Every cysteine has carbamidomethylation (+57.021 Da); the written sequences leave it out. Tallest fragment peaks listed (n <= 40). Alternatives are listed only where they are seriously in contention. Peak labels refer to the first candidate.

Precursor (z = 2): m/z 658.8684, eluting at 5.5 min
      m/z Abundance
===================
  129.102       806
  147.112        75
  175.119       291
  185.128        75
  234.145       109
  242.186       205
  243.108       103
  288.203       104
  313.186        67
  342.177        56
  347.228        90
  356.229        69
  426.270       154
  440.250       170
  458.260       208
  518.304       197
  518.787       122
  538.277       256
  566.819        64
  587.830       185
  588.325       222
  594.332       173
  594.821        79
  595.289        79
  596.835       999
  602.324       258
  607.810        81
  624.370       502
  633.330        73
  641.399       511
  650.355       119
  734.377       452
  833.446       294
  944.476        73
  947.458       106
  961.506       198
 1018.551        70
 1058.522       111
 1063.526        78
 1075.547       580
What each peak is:
147.112 y1 +K
518.304 y4 +TNR
633.330 y5 +D
734.377 y6 +T
833.446 y7 +V
961.506 y8 +Q
1075.547 y9 +N
538.277 y9++
602.324 y10++ +K
242.186 b2 +LK
356.229 b3 +N
129.102 y1-H2O
944.476 y8-NH3
1058.522 y9-NH3
650.355 precursor-NH3++
342.177 int NQV
Potential peptides: {"LKNQVTDTNRK": "secure, 99%"}
PTMs: none; Theoretical neutral mass: 1315.7208 Da; Precursor error: +1.1 ppm; Intensity explained: 45%; Bond coverage: 8 of 10; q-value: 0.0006; Source protein: Exocyst complex component 6B (EXOC6B, Q9Y2D4); Location: 92-102; Precursor neutral mass: 1315.722 Da; Residues the ladder does not order: T8-R10

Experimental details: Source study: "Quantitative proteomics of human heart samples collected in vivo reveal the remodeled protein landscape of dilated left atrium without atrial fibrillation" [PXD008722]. The biological source of the sample is Homo sapiens. Conditions of this sample: material: right atrium biopsy; clinical group: mitral valve regurgitation; fraction: 7. Enzyme used for proteolysis: trypsin. Fragment spectra were generated by HCD and measured on Q Exactive.